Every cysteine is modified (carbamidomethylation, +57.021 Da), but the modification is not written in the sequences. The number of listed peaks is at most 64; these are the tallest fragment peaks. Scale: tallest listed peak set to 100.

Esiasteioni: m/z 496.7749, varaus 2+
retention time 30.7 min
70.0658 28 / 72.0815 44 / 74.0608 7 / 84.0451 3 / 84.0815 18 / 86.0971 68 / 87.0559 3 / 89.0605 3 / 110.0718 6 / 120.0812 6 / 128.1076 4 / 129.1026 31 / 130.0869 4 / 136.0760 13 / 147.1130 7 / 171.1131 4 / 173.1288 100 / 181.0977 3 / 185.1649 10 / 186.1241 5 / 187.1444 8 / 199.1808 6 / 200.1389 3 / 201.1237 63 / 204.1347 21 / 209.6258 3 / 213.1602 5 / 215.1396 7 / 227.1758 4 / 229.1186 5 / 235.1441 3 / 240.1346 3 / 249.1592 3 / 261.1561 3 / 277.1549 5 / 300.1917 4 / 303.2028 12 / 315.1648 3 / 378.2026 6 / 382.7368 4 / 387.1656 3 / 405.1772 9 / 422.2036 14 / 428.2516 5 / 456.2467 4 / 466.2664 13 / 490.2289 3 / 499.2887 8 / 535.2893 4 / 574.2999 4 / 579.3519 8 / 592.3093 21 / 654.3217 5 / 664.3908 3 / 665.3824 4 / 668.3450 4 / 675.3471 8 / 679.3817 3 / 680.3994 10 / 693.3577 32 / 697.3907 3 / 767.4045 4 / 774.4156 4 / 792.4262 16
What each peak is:
* 147.1130 = y1 +K
* 204.1347 = y2 +G
* 422.2036 = y3 +W[+31.9898]
* 535.2893 = y4 +L
* 592.3093 = y5 +G
* 693.3577 = y6 +T
* 792.4262 = y7 +V
* 201.1237 = b2 +SL
* 300.1917 = b3 +V
* 129.1026 = y1-H2O
* 130.0869 = y1-NH3
* 186.1241 = y2-H2O
* 405.1772 = y3-NH3
* 675.3471 = y6-H2O
* 774.4156 = y7-H2O
* 173.1288 = a2
* 171.1131 = internal GL
* 185.1649 = internal LV-CO
* 213.1602 = internal LV
* 490.2289 = internal TGLW[+31.9898]
* 72.0815 = V immonium
* 74.0608 = T immonium
* 84.0815 = K-NH3 immonium
* 86.0971 = L/I immonium
Proposed sequence: SLVTGLW[+31.9898]GK, 90%
Mods: dioxidation on W7; Calculated monoisotopic mass: 991.5338 Da; Precursor mass error: +1.4 ppm; Explained intensity: 69%

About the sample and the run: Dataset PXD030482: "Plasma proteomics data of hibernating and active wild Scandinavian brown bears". The sample originates from Ursus arctos arctos. Sample details: material: blood plasma (EDTA); extract: 50K MWCO filter permeate. Proteins were digested with trypsin. Which instrument and fragmentation? Q Exactive HF and HCD.